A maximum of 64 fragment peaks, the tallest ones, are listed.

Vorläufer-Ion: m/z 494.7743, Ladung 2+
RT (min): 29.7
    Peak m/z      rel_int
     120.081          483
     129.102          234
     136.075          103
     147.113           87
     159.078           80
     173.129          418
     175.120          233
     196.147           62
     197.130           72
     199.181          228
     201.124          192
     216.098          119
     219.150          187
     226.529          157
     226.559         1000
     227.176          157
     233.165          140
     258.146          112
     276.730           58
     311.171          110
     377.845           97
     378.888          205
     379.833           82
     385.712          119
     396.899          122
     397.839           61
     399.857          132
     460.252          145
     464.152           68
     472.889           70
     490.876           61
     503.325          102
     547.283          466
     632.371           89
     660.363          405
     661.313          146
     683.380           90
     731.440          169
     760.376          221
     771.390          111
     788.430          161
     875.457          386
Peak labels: 175.120 [y(1) +R], 460.252 [y(4) +GLD], 547.283 [y(5) +S], 660.363 [y(6) +I], 788.430 [y(7) +Q], 875.457 [y(8) +S], 201.124 [b(2) +IS], 771.390 [y(7)-NH3], 385.712 [y(7)-H2O++], 311.171 [b(3)-H2O], 173.129 [a(2)], 258.146 [ISG internal]
Proposed peptide: ISQISGLDR
Estimated confidence: firm
Mods: none; Formula: C41H73N13O15; Monoisotopic mass: 987.5349 Da; Bond coverage: 6 of 8; Protein match: U2A'/phosphoprotein 32 family A C-terminal domain-containing protein (FOMPIDRAFT_1155463, S8EN78); Location: 181-189; Order taken from the database: G6-D8

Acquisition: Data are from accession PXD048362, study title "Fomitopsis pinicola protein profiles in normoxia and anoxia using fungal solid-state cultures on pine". In terms of species, the sample is from Fomitopsis pinicola. The peptides result from digestion with trypsin. Note that the instrument was Orbitrap Exploris 480.